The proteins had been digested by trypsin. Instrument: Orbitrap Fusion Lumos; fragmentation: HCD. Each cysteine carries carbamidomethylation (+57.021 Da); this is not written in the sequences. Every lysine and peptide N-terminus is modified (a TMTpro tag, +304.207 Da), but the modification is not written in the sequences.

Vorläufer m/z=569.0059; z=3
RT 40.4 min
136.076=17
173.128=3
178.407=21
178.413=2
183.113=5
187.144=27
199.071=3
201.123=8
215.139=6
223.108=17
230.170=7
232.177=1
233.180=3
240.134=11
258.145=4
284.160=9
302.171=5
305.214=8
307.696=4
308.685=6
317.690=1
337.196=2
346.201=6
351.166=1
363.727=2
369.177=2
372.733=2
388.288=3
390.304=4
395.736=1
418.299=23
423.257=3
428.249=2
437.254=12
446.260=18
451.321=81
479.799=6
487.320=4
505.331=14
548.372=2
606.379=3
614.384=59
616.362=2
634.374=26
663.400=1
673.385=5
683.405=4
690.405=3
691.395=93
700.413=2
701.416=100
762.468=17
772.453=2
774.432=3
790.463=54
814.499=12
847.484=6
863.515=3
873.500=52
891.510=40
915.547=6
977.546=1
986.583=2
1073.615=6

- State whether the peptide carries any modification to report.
  No, there is none to report.

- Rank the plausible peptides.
  LSEGVTISYK, probability 0.99

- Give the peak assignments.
    701.416 y3
  691.395 b4
  451.321 y1
  614.384 y2
  790.463 b5
  873.500 b6-H2O
  891.510 b6
  187.144 TI-CO internal
  634.374 b3
  418.299 b1
  136.076 imm. Y
  762.468 a5
  505.331 b2
  814.499 y4
  240.134 GVT-H2O internal
  284.160 TIS-H2O internal
  201.123 VT internal
  305.214 tag ion
  1073.615 b8-H2O
  215.139 TI internal
  915.547 y5
  673.385 b4-H2O
  183.113 VT-H2O internal
  302.171 TIS internal
  307.696 y2^2+
  487.320 b2-H2O
  683.405 y3-H2O
  258.145 GVT internal
  390.304 a1
  173.128 VT-CO internal
  606.379 a3
  863.515 a6
  616.362 b3-H2O
  772.453 b5-H2O
  986.583 b7-H2O
  663.400 a4